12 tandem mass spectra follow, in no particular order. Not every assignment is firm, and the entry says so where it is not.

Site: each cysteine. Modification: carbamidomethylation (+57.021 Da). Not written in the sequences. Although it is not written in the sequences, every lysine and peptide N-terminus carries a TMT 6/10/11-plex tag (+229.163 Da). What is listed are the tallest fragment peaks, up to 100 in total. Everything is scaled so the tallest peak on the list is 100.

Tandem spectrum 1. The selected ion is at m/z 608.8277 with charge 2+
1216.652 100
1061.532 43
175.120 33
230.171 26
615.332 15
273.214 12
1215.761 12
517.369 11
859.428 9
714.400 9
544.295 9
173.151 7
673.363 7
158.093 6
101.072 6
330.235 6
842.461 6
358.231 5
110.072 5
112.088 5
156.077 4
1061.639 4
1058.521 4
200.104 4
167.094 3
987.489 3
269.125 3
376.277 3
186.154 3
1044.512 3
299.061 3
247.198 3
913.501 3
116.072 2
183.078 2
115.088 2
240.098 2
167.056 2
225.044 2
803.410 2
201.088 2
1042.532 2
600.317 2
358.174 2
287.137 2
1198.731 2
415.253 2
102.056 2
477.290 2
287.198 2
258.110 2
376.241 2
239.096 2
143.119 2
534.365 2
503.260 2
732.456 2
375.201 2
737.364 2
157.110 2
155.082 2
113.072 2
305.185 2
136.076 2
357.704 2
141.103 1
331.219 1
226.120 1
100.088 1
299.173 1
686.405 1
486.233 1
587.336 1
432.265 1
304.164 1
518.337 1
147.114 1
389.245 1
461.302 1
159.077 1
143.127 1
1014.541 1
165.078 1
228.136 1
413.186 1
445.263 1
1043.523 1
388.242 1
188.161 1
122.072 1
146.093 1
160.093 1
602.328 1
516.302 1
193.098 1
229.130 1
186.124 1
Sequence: QGEAVQAER
How sure: high, 99%
Molecular formula: C47[13C]4H86N15[15N]O18; Explained intensity: 58%
Annotated peaks: imm Q = 101.07, imm E = 102.06, imm R-NH3 = 112.09, y1-H2O = 157.11, y1-NH3 = 158.09, y1 = 175.12, cleaved tag = 230.17, internal GEA-H2O = 240.10, internal GEA = 258.11, y2-NH3 = 287.14, internal AVQ = 299.17, y2 = 304.16, a1 = 330.24, y3-NH3 = 358.17, b1 = 358.23, y3 = 375.20, b2 = 415.25, y4-NH3 = 486.23, y4 = 503.26, a3 = 516.30, b3 = 544.30, a4 = 587.34, precursor-NH3++ = 600.32, y5 = 602.33, b4 = 615.33, y6 = 673.36, a5 = 686.41, b5 = 714.40, b6 = 842.46, y8 = 859.43, b7 = 913.50, a8 = 1014.54, b8 = 1042.53, precursor = 1216.65

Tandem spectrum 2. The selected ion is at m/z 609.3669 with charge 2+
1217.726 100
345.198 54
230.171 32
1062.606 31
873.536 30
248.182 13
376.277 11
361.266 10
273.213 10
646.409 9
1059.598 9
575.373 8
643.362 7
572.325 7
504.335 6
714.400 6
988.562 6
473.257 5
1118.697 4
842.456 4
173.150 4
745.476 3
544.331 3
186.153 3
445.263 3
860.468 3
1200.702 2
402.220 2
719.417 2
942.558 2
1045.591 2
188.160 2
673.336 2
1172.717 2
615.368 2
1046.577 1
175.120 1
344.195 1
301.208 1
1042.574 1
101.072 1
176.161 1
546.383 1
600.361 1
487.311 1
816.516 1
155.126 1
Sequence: DQVAAQK
How sure: very low, 30%
Could also be: DQAVAQK [very low, 30%]; something else [low, 40%]
The peaks leave doubt about the order of one residue pair.
Annotated peaks under the best match: imm Q = 101.07, cleaved tag = 230.17, b1 = 345.20, y1 = 376.28, a2 = 445.26, b2 = 473.26, y2-NH3 = 487.31, y2 = 504.34, a3 = 544.33, b3 = 572.33, y3 = 575.37, precursor-H2O++ = 600.36, a4 = 615.37, b4 = 643.36, y4 = 646.41, b5 = 714.40, y5 = 745.48, b6 = 842.46, y6 = 873.54, precursor = 1217.73

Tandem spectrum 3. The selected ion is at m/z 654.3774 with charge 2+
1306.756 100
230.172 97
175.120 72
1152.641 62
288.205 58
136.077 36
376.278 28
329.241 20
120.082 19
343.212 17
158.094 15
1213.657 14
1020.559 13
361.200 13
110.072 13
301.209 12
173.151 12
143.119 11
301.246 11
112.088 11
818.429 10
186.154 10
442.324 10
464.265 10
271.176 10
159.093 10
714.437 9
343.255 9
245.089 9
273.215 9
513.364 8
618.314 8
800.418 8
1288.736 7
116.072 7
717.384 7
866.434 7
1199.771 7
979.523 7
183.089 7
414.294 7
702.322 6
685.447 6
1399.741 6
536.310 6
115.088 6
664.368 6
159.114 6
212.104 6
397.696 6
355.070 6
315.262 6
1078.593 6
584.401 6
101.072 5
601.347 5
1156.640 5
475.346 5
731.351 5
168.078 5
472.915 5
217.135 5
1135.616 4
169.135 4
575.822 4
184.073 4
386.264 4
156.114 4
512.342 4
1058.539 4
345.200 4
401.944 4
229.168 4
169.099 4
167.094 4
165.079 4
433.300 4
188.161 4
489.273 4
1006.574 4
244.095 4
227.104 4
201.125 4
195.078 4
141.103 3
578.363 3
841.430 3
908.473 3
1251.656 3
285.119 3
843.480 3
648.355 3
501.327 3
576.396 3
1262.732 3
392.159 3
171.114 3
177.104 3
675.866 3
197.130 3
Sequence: VIAATYGDLR
How sure: medium, 75%
Could also be: something else [very low, 25%]
Annotated peaks: imm R-NH3 = 112.09, imm Y = 136.08, y1-NH3 = 158.09, y1 = 175.12, cleaved tag = 230.17, y2-NH3 = 271.18, y2 = 288.21, a1 = 301.25, b1 = 329.24, b2 = 442.32, b3 = 513.36, b4 = 584.40, b5 = 685.45, y8 = 866.43, y9 = 979.52, b8 = 1020.56

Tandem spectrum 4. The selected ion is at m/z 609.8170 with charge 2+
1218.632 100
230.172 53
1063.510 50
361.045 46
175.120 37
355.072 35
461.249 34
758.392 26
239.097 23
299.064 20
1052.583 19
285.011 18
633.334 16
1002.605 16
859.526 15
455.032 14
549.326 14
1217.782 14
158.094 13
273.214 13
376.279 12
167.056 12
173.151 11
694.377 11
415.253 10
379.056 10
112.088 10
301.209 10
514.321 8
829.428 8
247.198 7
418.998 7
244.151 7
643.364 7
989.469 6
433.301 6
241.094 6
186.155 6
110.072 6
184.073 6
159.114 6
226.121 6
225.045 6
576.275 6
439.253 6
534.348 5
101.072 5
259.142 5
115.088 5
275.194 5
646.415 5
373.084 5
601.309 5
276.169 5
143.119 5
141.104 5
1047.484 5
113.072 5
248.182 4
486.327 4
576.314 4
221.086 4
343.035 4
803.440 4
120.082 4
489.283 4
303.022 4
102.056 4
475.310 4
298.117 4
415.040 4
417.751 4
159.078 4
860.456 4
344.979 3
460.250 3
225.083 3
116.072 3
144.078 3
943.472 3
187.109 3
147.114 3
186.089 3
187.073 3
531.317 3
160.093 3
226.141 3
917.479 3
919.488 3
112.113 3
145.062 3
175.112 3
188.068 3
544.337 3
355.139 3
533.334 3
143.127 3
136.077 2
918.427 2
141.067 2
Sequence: ANVEDANTR
How sure: fairly high, 95%
Molecular formula: C46[13C]4H84N15[15N]O19; Explained intensity: 37%
Annotated peaks: imm E = 102.06, imm R-NH3 = 112.09, y1-NH3 = 158.09, y1 = 175.12, cleaved tag = 230.17, y2-NH3 = 259.14, a1 = 273.21, y2 = 276.17, b1 = 301.21, b2 = 415.25, y4 = 461.25, a3 = 486.33, b3 = 514.32, y5 = 576.28, precursor-NH3++ = 601.31, b4 = 643.36, b5 = 758.39, b6 = 829.43, y8 = 918.43, b7 = 943.47, precursor = 1218.63

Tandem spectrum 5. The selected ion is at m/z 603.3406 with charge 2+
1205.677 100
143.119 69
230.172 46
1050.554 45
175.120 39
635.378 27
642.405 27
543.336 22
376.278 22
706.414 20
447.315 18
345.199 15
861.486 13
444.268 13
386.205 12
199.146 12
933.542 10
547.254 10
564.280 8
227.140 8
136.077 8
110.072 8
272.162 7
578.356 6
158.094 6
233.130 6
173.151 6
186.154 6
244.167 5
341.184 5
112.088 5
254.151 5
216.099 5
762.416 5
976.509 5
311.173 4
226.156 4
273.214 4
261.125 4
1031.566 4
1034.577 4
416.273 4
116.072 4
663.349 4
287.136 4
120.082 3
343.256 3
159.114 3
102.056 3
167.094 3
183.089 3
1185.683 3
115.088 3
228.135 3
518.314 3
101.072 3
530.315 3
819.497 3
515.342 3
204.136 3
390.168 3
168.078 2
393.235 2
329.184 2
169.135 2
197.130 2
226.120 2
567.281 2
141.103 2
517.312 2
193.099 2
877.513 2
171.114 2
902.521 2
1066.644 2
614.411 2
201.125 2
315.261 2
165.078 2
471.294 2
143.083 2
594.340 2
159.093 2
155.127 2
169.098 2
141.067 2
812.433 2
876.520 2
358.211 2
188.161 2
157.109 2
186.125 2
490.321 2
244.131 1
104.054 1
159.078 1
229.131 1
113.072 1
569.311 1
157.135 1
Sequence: DVVVPYER
How sure: fairly high, 85%
Could also be: something else [very low, 15%]
Molecular formula: C52[13C]4H89N12[15N]O16; Explained intensity: 45%
Annotated peaks: imm E = 102.06, imm R-NH3 = 112.09, imm Y = 136.08, y1-H2O = 157.11, y1-NH3 = 158.09, y1 = 175.12, cleaved tag = 230.17, y2-NH3 = 287.14, b1 = 345.20, internal PYE = 390.17, a2 = 416.27, b2 = 444.27, a3 = 515.34, b3 = 543.34, y4-NH3 = 547.25, y4 = 564.28, precursor-H2O++ = 594.34, a4 = 614.41, b4 = 642.41, y5 = 663.35, y6 = 762.42, y7 = 861.49, b6 = 902.52, b7 = 1031.57, precursor = 1205.68

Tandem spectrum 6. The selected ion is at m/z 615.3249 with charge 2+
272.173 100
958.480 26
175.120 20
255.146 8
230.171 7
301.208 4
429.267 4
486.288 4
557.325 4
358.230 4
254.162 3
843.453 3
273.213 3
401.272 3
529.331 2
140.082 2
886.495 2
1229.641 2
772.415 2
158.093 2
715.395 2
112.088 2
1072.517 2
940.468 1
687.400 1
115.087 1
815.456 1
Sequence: AGAGAGTGADPR
How sure: high, 99%
Molecular formula: C47[13C]4H85N16[15N]O18; Explained intensity: 97%
Annotated peaks: imm R-NH3 = 112.09, y1-NH3 = 158.09, y1 = 175.12, cleaved tag = 230.17, y2-H2O = 254.16, y2-NH3 = 255.15, y2 = 272.17, a1 = 273.21, b1 = 301.21, b2 = 358.23, a3 = 401.27, b3 = 429.27, b4 = 486.29, a5 = 529.33, b5 = 557.33, a7 = 687.40, b7 = 715.40, b8 = 772.42, a9 = 815.46, b9 = 843.45, b10-H2O = 940.47, b10 = 958.48, precursor = 1229.64

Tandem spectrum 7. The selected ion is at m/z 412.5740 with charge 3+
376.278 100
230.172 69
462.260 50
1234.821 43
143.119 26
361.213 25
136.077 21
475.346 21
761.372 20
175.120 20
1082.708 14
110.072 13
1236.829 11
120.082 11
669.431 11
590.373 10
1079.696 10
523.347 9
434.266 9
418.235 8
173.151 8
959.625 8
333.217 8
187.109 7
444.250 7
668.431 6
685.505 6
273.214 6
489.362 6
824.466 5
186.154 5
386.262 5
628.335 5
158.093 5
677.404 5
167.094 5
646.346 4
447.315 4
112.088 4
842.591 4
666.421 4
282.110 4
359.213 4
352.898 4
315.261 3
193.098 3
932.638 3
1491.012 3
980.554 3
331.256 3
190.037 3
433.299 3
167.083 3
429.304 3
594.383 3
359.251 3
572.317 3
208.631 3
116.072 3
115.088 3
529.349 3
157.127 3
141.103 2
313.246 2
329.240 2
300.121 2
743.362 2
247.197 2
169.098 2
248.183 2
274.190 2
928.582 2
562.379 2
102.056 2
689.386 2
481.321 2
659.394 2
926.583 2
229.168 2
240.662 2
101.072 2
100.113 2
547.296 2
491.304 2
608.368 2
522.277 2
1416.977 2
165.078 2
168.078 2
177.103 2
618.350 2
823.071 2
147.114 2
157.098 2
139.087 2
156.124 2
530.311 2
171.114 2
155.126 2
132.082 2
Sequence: MTPSDVK
How sure: fairly high, 95%
Molecular formula: C48[13C]8H96N10[15N]2O16S; Explained intensity: 46%
Annotated peaks: cleaved tag = 230.17, internal PSD-H2O = 282.11, internal PSD = 300.12, a1 = 333.22, y1-NH3 = 359.25, b1 = 361.21, y1 = 376.28, a2 = 434.27, b2-H2O = 444.25, b2 = 462.26, y2 = 475.35, y3 = 590.37, a4 = 618.35, b4-H2O = 628.34, b4 = 646.35, y4-H2O = 659.39, y4 = 677.40, b5-H2O = 743.36, b5 = 761.37

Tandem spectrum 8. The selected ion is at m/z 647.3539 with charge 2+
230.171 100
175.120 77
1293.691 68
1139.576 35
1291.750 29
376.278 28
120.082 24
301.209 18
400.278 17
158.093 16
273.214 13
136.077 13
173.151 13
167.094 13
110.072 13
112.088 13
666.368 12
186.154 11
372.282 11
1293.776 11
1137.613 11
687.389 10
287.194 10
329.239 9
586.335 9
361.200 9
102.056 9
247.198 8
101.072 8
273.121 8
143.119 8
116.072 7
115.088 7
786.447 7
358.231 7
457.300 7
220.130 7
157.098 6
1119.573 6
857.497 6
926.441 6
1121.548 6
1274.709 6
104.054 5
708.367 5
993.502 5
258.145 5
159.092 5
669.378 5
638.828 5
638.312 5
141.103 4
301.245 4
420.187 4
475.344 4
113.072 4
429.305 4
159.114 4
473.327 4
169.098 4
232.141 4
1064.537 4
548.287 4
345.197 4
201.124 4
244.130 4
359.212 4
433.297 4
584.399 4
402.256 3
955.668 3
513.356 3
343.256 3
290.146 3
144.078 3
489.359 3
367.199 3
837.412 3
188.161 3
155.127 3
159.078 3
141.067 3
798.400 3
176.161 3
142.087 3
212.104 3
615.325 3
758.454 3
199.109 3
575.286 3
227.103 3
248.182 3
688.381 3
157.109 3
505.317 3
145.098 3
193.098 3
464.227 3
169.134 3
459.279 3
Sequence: no peptide assigned

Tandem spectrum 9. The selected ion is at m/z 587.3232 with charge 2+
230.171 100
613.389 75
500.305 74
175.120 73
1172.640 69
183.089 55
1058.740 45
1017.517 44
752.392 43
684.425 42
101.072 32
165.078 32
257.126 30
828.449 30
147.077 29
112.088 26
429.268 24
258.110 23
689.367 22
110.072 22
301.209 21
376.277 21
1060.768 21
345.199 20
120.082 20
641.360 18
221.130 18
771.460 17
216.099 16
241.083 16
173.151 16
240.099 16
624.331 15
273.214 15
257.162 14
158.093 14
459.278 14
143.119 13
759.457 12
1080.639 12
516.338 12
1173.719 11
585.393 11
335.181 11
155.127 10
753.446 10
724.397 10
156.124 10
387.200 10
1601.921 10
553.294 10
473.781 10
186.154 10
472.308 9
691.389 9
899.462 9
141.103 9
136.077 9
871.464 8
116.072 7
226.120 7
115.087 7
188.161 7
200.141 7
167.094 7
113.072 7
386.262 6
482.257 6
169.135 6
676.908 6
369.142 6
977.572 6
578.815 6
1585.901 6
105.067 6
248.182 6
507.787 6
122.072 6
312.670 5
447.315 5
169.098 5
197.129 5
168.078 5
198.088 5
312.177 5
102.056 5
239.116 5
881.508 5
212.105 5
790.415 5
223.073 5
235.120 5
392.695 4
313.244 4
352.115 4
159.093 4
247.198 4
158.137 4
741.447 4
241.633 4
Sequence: AQALASQQQ
How sure: fairly high, 85%
Could also be: something else [very low, 15%]
Molecular formula: C46[13C]4H85N14[15N]O17; Explained intensity: 32%
Annotated peaks: imm Q = 101.07, y1 = 147.08, cleaved tag = 230.17, y2-H2O = 257.13, y2-NH3 = 258.11, a1 = 273.21, b1 = 301.21, b2 = 429.27, a3 = 472.31, b3 = 500.31, precursor-NH3++ = 578.82, a4 = 585.39, b4 = 613.39, b5 = 684.43, b6-H2O = 753.45, b6 = 771.46, b7-H2O = 881.51

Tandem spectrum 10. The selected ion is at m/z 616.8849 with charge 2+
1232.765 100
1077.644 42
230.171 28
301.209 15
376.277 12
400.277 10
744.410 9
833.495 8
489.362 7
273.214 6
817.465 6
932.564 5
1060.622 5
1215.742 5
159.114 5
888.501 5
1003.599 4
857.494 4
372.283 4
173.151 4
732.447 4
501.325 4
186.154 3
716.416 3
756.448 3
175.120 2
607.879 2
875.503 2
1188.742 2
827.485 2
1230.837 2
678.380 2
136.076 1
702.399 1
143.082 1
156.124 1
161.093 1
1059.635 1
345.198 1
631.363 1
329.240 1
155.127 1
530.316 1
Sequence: AVTNELK
How sure: medium, 70%
Could also be: something else [very low, 30%]
Annotated peaks: cleaved tag = 230.17, a1 = 273.21, b1 = 301.21, a2 = 372.28, y1 = 376.28, b2 = 400.28, y2 = 489.36, b3 = 501.33, precursor-H2O++ = 607.88, a5 = 716.42, y4 = 732.45, b5 = 744.41, y5 = 833.50, b6 = 857.49, y6 = 932.56, precursor = 1232.77

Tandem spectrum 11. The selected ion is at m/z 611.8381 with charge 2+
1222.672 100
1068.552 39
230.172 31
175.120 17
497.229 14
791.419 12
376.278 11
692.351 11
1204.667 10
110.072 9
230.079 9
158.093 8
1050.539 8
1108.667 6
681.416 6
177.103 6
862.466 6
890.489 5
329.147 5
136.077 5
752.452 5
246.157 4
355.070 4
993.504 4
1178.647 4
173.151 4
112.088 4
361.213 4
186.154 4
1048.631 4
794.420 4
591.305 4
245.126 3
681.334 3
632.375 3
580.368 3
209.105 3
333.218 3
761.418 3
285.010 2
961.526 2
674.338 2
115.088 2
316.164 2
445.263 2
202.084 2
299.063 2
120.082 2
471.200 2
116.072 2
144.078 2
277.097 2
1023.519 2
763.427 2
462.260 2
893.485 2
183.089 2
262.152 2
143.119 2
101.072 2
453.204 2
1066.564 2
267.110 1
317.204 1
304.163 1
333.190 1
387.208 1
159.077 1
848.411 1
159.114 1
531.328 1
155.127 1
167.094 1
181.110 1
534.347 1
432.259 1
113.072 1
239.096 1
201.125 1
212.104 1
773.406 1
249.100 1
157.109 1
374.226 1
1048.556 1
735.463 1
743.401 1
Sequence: MTETVVASR
How sure: high, 99%
Molecular formula: C48[13C]4H92N13[15N]O17S; Explained intensity: 51%
Annotated peaks: imm R-NH3 = 112.09, y1-H2O = 157.11, y1-NH3 = 158.09, y1 = 175.12, cleaved tag = 230.17, y2-NH3 = 245.13, y2 = 262.15, y3-NH3 = 316.16, y3 = 333.19, a1 = 333.22, b1 = 361.21, y4 = 432.26, b2 = 462.26, y5 = 531.33, b3 = 591.31, y6 = 632.38, b4-H2O = 674.34, b4 = 692.35, y7-H2O = 743.40, y7 = 761.42, a5 = 763.43, b5-H2O = 773.41, b5 = 791.42, y8 = 862.47, b6 = 890.49, b7 = 961.53, b8 = 1048.56, precursor = 1222.67

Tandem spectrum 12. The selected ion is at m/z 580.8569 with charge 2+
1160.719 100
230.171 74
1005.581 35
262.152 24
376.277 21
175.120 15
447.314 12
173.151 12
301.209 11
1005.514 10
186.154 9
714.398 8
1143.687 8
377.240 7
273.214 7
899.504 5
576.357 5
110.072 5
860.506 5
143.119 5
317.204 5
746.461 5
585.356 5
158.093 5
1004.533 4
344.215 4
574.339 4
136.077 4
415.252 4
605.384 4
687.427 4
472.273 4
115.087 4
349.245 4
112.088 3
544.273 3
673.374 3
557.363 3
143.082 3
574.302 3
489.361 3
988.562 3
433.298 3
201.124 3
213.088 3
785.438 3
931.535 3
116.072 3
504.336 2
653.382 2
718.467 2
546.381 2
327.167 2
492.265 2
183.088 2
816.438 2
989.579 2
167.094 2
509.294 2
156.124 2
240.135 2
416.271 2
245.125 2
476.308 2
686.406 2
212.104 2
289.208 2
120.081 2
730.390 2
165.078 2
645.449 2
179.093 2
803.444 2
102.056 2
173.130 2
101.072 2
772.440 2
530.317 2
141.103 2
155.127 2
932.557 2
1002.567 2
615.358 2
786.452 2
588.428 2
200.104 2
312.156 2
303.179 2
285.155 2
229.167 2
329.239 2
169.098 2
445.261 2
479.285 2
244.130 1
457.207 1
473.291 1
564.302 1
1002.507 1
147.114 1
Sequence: ANGLEAK
How sure: medium, 80%
Could also be: something else [very low, 20%]
Annotated peaks: imm E = 102.06, cleaved tag = 230.17, a1 = 273.21, b1 = 301.21, y1 = 376.28, b2 = 415.25, y2 = 447.31, b3 = 472.27, a4 = 557.36, y3 = 576.36, b4 = 585.36, a5 = 686.41, b5 = 714.40, y5 = 746.46, b6 = 785.44, y6 = 860.51

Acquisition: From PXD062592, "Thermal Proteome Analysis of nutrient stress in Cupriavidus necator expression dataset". Taxon: Cupriavidus necator H16. Protease used: trypsin. Spectrometer: Q Exactive. Fragment peaks have been charge-reduced to 1+ wherever their charge could be determined.